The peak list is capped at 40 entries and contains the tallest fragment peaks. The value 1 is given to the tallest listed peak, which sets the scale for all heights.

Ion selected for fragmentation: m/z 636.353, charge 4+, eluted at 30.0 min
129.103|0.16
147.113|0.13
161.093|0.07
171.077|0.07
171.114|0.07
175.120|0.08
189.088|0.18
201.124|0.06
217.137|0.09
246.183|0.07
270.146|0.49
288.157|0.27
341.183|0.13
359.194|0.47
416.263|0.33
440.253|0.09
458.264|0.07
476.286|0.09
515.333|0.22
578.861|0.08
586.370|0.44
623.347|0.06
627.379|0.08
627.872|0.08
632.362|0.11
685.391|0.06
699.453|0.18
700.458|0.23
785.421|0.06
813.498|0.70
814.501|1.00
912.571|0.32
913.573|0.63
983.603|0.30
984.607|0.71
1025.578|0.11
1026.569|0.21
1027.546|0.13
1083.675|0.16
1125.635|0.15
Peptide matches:
- KGITPEDDSLLKEIEKNGVTVTR, low, 60%
- something unlisted, low, 40%
Observed mass: 2541.383 Da
Fragment matches: 632.362 y6 | 476.286 y4 | 175.120 y1 | 458.264 y4-H2O | 623.347 y11++
Another precursor seems to contribute: STVAVNLAVGLAR/2 at m/z 635.88, with 189.088 b2 | 288.157 b3 | 359.194 b4 | 416.263 y4 | 515.333 y5 | 586.370 y6 | 685.391 b7 | 699.453 y7 | 813.498 y8 | 983.603 y10

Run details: Species listed for the study: Nitratidesulfovibrio vulgaris str. Hildenborough and Methanococcus maripaludis S2. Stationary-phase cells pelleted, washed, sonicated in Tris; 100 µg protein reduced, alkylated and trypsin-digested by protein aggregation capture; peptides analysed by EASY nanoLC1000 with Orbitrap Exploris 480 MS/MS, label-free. Recorded for this sample: material: whole cells; medium: CCMA medium, anaerobic, 37 °C; time: stationary phase. enzyme=trypsin. Acquired on Orbitrap Exploris 480 with HCD.